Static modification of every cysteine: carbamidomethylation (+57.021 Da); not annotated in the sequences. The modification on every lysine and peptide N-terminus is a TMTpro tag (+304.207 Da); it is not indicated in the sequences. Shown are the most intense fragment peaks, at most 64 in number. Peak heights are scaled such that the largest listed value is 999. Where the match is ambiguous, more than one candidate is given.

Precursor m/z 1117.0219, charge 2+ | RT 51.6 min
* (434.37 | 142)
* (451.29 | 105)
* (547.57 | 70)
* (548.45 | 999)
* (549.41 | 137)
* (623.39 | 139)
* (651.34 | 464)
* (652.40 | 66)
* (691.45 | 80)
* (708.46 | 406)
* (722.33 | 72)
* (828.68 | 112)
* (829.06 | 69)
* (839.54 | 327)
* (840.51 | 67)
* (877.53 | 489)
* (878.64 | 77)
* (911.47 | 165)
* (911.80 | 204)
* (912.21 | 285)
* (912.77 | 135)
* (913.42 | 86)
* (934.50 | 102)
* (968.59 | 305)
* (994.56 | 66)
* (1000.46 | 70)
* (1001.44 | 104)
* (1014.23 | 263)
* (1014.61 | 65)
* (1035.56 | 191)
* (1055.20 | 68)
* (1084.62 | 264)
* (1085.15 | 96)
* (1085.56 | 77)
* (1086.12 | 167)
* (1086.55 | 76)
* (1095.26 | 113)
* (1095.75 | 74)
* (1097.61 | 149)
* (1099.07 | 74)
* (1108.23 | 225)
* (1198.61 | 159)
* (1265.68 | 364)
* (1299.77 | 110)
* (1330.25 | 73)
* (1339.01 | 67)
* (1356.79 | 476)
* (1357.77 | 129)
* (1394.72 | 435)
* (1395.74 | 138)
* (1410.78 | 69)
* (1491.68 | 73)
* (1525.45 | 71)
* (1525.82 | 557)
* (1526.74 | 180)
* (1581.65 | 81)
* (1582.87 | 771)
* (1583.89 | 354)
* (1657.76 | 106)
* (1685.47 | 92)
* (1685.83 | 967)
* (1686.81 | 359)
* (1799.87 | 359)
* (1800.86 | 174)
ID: EGCPEGTTEEMCPK [near certain]
Elemental formula: C79[13C]14H151N19[15N]4O33S3 | Mass error: -2.9 ppm | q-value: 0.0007 | Observed mass: 2232.029 Da | Peptide ends: one end was not made by the enzyme | Order taken from the database: G2-C3, P4-E5
Ions assigned:
* 451.29 = y_1
* 548.45 = y_2
* 708.46 = y_3
* 839.54 = y_4
* 968.59 = y_5
* 1097.61 = y_6
* 1198.61 = y_7
* 1299.77 = y_8
* 1356.79 = y_9
* 1582.87 = y_11
* 1799.87 = y_13
* 434.37 = b_1
* 651.34 = b_3
* 877.53 = b_5
* 934.50 = b_6
* 1035.56 = b_7
* 1265.68 = b_9
* 1394.72 = b_10
* 1525.82 = b_11
* 1685.83 = b_12
* 691.45 = y_3-NH3
* 623.39 = a_3
* 1657.76 = a_12
* 1108.23 = precursor-H2O 2+
* 549.41 = y_2 13C
* 652.40 = b_3 13C
* 840.51 = y_4 13C
* 878.64 = b_5 13C
* 1357.77 = y_9 13C
* 1395.74 = b_10 13C
* 1526.74 = b_11 13C
* 1583.89 = y_11 13C
* 1686.81 = b_12 13C
* 1800.86 = y_13 13C

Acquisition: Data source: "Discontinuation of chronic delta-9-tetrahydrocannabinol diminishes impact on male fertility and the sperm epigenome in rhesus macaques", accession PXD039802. Material from Macaca mulatta was analysed. Seminal fluid proteins digested on S-Trap micro with trypsin, labelled with TMTpro 18-plex in two plexes with pooled references; 2D reversed-phase fractionation (20 fractions), 140-min LC, Orbitrap Fusion SPS-MS3. Sample conditions: run type: fraction series; material: seminal fluid; mixed conditions: pre-THC, moderate THC, heavy THC and post-discontinuation samples plus pooled reference. Cleavage enzyme: trypsin. Acquisition was done on Orbitrap Fusion. Fragment masses are of low resolution, good to about 0.5 m/z.